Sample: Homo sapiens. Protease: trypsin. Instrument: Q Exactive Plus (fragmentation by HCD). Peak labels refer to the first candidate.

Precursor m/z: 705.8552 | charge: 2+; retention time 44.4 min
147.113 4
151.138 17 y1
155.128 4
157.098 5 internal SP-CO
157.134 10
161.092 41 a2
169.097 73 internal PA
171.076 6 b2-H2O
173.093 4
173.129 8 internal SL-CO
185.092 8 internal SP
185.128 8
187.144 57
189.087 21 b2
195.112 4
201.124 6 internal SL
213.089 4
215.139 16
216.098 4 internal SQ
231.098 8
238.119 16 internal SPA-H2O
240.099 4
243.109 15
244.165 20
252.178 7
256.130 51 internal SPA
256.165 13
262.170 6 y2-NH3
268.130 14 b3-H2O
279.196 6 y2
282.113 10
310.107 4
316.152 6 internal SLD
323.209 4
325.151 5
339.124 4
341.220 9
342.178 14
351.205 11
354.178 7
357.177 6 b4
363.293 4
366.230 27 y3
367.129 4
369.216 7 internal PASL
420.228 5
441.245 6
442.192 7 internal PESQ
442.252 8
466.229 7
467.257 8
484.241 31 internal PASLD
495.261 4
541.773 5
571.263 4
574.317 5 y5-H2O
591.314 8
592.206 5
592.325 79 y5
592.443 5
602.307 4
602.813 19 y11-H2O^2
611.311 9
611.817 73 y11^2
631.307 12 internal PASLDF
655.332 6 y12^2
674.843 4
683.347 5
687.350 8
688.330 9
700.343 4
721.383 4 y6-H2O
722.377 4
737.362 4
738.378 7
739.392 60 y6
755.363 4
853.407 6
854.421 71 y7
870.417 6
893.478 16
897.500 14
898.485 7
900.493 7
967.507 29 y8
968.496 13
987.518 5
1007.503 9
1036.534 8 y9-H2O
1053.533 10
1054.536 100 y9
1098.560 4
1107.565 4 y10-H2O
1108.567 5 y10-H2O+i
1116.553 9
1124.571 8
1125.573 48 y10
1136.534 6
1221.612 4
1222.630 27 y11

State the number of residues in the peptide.
Length: 13 residues.

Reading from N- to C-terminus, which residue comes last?
Lysine [K].

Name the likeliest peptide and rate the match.
TSPASLDFPESQK[+4.0251] (0.99)

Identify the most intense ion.
The ion at m/z 1054.536 is y9, corresponding to the last 9 residues (SLDFPESQK), charge 1+.